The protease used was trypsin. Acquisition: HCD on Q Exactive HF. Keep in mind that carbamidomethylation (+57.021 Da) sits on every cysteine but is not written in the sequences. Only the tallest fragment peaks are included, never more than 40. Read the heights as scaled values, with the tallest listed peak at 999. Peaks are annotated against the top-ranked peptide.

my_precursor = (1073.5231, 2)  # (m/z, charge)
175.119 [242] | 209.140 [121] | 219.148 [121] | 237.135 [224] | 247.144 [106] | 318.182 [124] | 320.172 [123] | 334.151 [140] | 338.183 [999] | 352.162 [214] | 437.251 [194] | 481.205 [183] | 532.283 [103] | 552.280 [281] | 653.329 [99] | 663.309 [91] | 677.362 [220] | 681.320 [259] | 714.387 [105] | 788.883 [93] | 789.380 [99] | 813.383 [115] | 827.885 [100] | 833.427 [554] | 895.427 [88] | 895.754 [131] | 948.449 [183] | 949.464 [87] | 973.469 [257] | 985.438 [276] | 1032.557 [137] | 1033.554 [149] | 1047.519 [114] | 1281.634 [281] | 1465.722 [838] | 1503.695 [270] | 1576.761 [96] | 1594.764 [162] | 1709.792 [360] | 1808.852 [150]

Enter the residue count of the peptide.
Residue count: 19.

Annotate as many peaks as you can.
m/z 175.119: y1
m/z 833.427: y7
m/z 948.449: y8
m/z 1047.519: y9
m/z 1281.634: y11
m/z 1465.722: y13
m/z 1594.764: y14
m/z 1709.792: y15
m/z 1808.852: y16
m/z 973.469: y17++
m/z 338.183: b3
m/z 437.251: b4
m/z 552.280: b5
m/z 681.320: b6
m/z 1576.761: y14-H2O
m/z 788.883: y14-H2O++
m/z 789.380: y14-NH3++
m/z 320.172: b3-H2O
m/z 663.309: b6-H2O
m/z 653.329: a6
m/z 209.140: int VH-CO
m/z 237.135: int VH
m/z 352.162: int HVD
m/z 481.205: int HVDE

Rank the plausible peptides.
TVHVDEPSPHVDWQSGTVR
Posterior probability: 0.99
Lower-ranked matches: none found